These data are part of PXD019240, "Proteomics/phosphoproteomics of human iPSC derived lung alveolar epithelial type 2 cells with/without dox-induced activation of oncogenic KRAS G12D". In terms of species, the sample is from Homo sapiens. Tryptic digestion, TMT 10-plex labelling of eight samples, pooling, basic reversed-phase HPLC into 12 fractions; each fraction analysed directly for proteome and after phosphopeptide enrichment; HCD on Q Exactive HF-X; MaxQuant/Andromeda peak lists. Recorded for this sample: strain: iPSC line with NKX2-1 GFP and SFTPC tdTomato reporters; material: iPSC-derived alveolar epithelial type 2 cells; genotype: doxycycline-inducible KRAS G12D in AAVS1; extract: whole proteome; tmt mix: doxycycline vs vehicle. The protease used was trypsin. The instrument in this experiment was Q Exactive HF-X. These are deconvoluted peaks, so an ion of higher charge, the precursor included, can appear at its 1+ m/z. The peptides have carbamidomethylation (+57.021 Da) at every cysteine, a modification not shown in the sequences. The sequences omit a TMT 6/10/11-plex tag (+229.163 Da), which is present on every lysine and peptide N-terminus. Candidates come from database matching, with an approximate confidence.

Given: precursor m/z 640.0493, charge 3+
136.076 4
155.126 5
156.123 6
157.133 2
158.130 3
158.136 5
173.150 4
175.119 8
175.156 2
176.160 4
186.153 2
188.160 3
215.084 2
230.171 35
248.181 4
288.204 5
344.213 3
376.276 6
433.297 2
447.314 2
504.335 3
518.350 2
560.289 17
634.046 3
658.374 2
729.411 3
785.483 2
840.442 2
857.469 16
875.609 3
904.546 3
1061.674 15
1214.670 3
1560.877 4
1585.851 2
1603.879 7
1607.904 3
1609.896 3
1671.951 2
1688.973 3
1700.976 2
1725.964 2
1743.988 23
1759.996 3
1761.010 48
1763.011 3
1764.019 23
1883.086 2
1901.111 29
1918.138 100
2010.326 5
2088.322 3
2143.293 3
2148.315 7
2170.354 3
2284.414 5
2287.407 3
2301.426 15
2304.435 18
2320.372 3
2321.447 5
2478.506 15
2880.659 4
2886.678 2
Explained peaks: tag ion = 230.171 | b1 = 344.213 | y1 = 376.276 | y2 = 447.314 | y3 = 518.350 | p-H2O^3+ = 634.046 | b5-NH3 = 840.442 | b5 = 857.469 | y4 = 875.609 | y6 = 1061.674 | p = 1918.138
Top candidate: NLREDGEKAAK [0.90]
Mods: only the fixed ones; Share of listed intensity explained: 35%; Cleavages seen: 6 of 10; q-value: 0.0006; Source protein: Guanine nucleotide-binding protein G(i) subunit alpha-3 (GNAI3, P08754); Location: 22-32; Taxon: Homo sapiens; Measured neutral mass: 1917.126 Da; Residues whose order the peaks leave open: L2-D5, G6-E7